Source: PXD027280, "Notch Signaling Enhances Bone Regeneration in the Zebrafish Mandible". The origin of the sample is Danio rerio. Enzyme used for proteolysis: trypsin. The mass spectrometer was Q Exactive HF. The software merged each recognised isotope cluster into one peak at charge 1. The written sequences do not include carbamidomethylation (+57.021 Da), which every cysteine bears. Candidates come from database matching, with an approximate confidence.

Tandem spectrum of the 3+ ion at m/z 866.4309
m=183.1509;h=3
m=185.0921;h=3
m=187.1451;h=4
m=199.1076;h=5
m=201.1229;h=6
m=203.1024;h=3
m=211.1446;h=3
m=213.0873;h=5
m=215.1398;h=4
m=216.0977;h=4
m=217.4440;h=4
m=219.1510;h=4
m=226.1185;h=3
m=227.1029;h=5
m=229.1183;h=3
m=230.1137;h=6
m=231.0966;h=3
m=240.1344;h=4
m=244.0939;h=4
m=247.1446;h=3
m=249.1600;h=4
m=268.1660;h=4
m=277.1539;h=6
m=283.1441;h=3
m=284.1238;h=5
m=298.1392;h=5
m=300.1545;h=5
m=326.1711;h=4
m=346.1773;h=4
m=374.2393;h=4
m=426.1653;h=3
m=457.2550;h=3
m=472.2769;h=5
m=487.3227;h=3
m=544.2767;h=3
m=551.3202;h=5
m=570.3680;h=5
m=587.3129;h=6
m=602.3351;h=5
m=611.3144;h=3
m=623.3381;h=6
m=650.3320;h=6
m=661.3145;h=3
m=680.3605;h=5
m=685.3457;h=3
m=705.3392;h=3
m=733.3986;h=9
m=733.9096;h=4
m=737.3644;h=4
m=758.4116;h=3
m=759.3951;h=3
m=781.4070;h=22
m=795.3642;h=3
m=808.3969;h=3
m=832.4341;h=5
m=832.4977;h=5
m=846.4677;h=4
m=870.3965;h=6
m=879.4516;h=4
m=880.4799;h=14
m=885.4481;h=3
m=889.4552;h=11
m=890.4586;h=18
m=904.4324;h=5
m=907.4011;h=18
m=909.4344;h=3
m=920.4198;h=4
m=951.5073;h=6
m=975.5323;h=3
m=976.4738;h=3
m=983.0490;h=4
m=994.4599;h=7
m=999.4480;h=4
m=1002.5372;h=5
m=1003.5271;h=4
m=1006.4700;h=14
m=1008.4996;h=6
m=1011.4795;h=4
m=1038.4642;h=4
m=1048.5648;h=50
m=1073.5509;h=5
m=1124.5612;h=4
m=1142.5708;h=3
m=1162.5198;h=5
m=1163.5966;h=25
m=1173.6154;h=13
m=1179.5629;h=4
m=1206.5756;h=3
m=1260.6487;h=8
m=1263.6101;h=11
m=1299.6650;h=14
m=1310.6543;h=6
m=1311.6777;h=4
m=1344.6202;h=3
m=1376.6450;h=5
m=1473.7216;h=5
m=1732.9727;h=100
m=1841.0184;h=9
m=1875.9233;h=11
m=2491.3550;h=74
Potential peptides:
1. IYSLNEGYALYFDPAVTEYLQK (99%)
Modified residues: none; Monoisotopic mass: 2596.2737 Da; Mass error: -1.1 ppm; Explained intensity: 24%; Bonds covered: 11 of 21; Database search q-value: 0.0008; From protein: Fructose-1,6-bisphosphatase 1 (fbp1a, Q6PFT1); Precursor neutral mass: 2596.271 Da; Residues the ladder does not order: I1-Y2, S3-A9, Y19-K22
Assigned peaks:
* 551.3202 = y4+
* 680.3605 = y5+
* 781.4070 = y6+
* 880.4799 = y7+
* 951.5073 = y8+
* 1048.5648 = y9+
* 1163.5966 = y10+
* 1310.6543 = y11+
* 1473.7216 = y12+
* 737.3644 = y12++
* 277.1539 = b2+
* 1011.4795 = b9+
* 1124.5612 = b10+
* 346.1773 = b3-H2O+
* 249.1600 = a2+
* 268.1660 = int(PAV)
* 284.1238 = int(DPA)
* 426.1653 = int(YFD)
* 661.3145 = int(PAVTEY)